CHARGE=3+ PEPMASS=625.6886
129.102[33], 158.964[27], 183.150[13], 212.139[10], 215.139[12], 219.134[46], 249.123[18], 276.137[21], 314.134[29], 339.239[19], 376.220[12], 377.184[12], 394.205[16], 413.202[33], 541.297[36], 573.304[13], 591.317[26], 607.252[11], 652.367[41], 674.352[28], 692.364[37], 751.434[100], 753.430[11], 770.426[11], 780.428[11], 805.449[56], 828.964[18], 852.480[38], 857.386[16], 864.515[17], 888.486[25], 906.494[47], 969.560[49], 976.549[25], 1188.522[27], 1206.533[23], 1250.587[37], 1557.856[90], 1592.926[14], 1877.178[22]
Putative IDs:
1. M[Oxidation]KTTLTLTPLKPTDVLS (0.99)
Bonds covered: 9 of 16; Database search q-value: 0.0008; Protein match: Uncharacterized protein (NVIE_016740, A0A060HS03); Position in protein: 902-918; Neutral mass: 1874.044 Da; Residues whose order the peaks leave open: T4-L5, P9-D14, L16-S17
Fragment assignments:
ion	m/z
b2-CH4SO	212.139
internal TL	215.139
y2	219.134
b2	276.137
internal PTD	314.134
internal PLK	339.239
b3	377.184
internal PTDV	413.202
b5-H2O	573.304
b5	591.317
internal PLKPTD	652.367
b6-H2O	674.352
b6	692.364
b14-H2O++	770.426
b7	805.449
b15++	828.964
y16++	864.515
b8-H2O	888.486
b8	906.494
y9	969.560
b14	1557.856
b15-CH4SO	1592.926

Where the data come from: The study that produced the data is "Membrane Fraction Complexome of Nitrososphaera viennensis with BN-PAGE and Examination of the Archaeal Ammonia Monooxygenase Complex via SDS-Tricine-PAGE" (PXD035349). organism=Nitrososphaera viennensis EN76. Sample details: strain: EN76; material: membrane fraction; medium: freshwater medium with ammonium chloride and pyruvate; setting: continuous bioreactor culture; extract: n-dodecyl-beta-D-maltoside solubilised membrane proteins, gel bands. Protease for the digest: trypsin. The instrument was Q Exactive HF. Where isotope peaks gave a fragment's charge, it was converted to its singly charged m/z.